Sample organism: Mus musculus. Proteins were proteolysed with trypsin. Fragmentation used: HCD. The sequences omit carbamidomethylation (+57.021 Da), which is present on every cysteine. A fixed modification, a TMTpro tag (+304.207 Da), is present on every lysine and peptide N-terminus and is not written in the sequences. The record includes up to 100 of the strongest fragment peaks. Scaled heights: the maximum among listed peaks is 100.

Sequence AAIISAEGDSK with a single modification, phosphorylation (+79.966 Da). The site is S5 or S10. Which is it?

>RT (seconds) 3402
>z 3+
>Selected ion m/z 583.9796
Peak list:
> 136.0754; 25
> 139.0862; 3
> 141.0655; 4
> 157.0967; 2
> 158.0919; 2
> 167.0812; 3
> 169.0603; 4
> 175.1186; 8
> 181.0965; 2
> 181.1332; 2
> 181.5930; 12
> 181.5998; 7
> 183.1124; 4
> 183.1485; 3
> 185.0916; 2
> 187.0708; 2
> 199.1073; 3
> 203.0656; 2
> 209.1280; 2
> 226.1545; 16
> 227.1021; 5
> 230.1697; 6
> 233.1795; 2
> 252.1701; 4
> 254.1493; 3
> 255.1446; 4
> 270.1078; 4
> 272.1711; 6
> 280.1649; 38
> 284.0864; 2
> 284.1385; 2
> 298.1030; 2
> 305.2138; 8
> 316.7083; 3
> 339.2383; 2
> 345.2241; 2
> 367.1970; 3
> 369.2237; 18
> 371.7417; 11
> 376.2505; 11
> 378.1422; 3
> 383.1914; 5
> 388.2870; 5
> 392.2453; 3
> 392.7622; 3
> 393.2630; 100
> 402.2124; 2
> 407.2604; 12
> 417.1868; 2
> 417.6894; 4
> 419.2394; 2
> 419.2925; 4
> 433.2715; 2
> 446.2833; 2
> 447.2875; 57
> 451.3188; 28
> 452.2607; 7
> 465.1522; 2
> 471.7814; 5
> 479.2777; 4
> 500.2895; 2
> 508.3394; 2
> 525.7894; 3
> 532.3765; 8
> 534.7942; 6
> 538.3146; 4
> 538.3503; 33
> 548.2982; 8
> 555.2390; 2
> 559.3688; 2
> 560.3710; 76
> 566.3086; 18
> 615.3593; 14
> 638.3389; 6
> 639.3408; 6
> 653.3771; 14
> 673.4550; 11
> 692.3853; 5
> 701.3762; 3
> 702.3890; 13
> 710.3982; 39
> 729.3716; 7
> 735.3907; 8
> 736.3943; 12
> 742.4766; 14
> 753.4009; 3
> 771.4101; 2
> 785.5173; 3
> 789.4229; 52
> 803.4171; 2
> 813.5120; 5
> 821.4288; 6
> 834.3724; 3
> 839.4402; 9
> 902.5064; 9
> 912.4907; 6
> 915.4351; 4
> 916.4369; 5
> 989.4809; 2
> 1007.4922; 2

The signal assigned to y2 at 538.3503, y3 at 653.3771 and y4 at 710.3982 is compatible with S5 and not with S10. Modification site S5, peptide AAIIS[+79.9663]AEGDSK.

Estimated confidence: high
Fragment annotation:
y1 451.3188
y2 538.3503
y3 653.3771
y4 710.3982
y5 839.4402
b1 376.2505
b2 447.2875
b3 560.3710
b4 673.4550
y4-H2O 692.3853
y5-H2O 821.4288
b5-H3PO4 742.4766
b6-H3PO4 813.5120
a2 419.2925
a3 532.3765
cleaved tag 305.2138